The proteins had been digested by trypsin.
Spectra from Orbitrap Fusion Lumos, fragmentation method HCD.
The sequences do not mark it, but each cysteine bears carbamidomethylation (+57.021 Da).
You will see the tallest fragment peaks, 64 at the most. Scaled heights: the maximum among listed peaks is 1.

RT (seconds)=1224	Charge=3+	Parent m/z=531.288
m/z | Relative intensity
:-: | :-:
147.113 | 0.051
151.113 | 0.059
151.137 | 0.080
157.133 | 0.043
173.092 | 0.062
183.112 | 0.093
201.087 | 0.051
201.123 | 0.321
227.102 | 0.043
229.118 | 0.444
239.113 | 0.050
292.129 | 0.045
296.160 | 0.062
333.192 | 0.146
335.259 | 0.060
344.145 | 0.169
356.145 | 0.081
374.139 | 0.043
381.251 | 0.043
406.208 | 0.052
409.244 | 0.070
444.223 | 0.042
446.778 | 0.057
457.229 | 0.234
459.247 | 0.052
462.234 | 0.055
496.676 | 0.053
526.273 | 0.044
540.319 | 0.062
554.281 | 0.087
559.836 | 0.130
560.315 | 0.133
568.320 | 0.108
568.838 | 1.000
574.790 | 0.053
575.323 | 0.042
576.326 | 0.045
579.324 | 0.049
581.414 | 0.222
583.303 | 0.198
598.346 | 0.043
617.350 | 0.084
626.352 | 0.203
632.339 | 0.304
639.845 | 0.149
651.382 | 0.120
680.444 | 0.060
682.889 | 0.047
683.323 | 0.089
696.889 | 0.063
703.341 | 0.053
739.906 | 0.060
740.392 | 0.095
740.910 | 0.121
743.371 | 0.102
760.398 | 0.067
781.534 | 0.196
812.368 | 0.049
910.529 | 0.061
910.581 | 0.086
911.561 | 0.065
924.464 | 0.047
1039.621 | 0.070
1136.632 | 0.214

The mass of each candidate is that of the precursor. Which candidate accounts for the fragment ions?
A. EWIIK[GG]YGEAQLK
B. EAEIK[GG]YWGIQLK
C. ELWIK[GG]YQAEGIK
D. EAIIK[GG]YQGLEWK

D, peptide EAIIK[GG]YQGLEWK. Series b and y, matched ions: 1 for A, 3 for B, 1 for C and 9 for D.

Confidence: high, 99%
Explained peaks: 147.113 is y1; 173.092 is a2; 201.087 is b2; 296.160 is b3-H2O; 333.192 is y2; 409.244 is b4-H2O; 444.223 is y3-H2O; 462.234 is y3; 574.790 is y8-NH3²⁺; 575.323 is y4; 583.303 is y8²⁺; 632.339 is y5; 639.845 is y9²⁺; 651.382 is b5-H2O; 743.371 is y6-NH3; 760.398 is y6